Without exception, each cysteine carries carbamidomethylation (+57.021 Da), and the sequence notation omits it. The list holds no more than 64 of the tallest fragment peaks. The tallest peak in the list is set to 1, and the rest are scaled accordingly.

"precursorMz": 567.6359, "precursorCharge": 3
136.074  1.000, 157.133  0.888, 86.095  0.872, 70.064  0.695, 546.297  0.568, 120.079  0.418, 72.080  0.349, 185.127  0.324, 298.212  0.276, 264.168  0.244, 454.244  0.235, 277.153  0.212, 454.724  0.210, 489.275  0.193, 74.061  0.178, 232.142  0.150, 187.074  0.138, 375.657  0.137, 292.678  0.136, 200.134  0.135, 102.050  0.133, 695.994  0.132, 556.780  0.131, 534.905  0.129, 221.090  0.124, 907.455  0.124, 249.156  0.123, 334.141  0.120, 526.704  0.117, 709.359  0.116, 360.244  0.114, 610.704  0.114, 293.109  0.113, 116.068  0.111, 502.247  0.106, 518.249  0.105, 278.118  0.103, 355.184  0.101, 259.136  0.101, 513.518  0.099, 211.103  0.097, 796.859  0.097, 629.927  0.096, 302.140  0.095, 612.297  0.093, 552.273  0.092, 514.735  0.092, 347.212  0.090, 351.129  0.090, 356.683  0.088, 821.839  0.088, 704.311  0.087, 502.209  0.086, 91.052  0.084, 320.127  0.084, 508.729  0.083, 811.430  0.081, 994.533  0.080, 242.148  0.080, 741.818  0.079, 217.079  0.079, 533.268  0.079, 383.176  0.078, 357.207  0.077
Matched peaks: imm(P) at 70.064; imm(T) at 74.061; imm(L/I) at 86.095; imm(F) at 120.079; imm(Y) at 136.074; a2 at 157.133; b2 at 185.127; internal YG at 221.090; y2 at 232.142; internal LY-CO at 249.156; internal LY at 277.153; b3 at 298.212; y3-NH3 at 302.140; internal EGF at 334.141; y7²⁺ at 355.184; y5 at 489.275; y6 at 546.297; y7 at 709.359; y9 at 907.455
Best candidate: AILYEGFPTYGGLSGR
Reliability: 90%
Calculated mass: 1699.8570 Da
Precursor error: +17.0 ppm
Share of listed intensity explained: 56%
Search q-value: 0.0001
Protein match: Tryptophanase (tnaA, I3R0J3)
Species: Haloferax mediterranei
Precursor neutral mass: 1699.886 Da
Order taken from the database: A1-I2, Y4-F7, P8-T9, G12-S14, G15-R16

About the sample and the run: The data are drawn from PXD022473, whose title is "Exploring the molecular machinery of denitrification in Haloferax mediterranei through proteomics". Taxonomy: Haloferax mediterranei ATCC 33500. Proteins were subjected to digestion with trypsin. Ion dissociation was performed by CID.